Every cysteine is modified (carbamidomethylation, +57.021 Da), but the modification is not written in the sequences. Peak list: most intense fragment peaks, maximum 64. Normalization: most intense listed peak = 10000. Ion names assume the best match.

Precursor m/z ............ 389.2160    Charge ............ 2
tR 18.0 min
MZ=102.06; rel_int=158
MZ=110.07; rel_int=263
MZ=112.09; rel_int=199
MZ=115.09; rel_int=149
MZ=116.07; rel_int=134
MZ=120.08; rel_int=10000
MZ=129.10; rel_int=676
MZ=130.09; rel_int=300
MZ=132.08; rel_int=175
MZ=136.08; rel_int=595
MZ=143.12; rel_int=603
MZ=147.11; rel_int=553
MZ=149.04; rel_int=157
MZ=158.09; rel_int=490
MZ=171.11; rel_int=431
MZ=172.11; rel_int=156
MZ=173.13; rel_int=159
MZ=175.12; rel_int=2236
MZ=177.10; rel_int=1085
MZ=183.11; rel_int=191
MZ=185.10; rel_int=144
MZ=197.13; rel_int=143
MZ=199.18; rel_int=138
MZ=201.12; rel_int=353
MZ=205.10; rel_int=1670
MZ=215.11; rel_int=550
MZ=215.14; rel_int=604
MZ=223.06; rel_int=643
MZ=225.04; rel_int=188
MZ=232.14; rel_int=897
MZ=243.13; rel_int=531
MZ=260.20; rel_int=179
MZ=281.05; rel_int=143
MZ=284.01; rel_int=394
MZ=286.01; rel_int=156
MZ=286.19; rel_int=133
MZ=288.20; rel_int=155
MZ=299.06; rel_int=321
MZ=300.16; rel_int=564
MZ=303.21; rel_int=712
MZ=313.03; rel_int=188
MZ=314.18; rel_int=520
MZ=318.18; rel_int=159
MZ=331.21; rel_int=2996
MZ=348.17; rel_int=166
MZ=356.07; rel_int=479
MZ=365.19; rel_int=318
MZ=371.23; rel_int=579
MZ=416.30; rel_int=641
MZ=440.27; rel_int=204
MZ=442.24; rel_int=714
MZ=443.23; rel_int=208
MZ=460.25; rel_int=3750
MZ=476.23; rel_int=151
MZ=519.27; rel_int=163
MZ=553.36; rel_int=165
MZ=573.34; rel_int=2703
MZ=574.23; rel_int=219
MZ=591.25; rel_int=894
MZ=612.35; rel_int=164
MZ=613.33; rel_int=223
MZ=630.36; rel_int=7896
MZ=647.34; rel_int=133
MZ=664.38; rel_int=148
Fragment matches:
y_1	175.12
y_2	232.14
y_3	331.21
y_4	460.25
y_5	573.34
y_6	630.36
b_2	205.10
b_3	318.18
y_1-17	158.09
y_2-17	215.11
y_3-17	314.18
y_4-18	442.24
y_6-18	612.35
y_6-17	613.33
a_2	177.10
internal-GL-28	143.12
internal-GL	171.11
internal-LE-28	215.14
internal-LE	243.13
internal-GLE	300.16
Imm-E	102.06
Imm-R-17	112.09
Imm-F	120.08
Call: FGLEVGR 99%
Chemical formula: C35H56N10O10; Intensity explained: 77%; Backbone bonds with an ion: 6 of 6; Protein match: Lipoprotein (VC_1125, Q9KSY1); Protein positions: 160-166; Organism: Vibrio cholerae; Observed mass: 776.417 Da; Stretches of unproven order: none

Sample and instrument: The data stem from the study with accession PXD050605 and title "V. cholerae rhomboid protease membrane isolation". Taxon: Vibrio cholerae O1 biovar El Tor str. N16961. Recorded for this sample: strain: N16961; material: membrane fraction; fraction: gel band 10. The peptides result from digestion with trypsin. Note that the instrument was Orbitrap Fusion Lumos.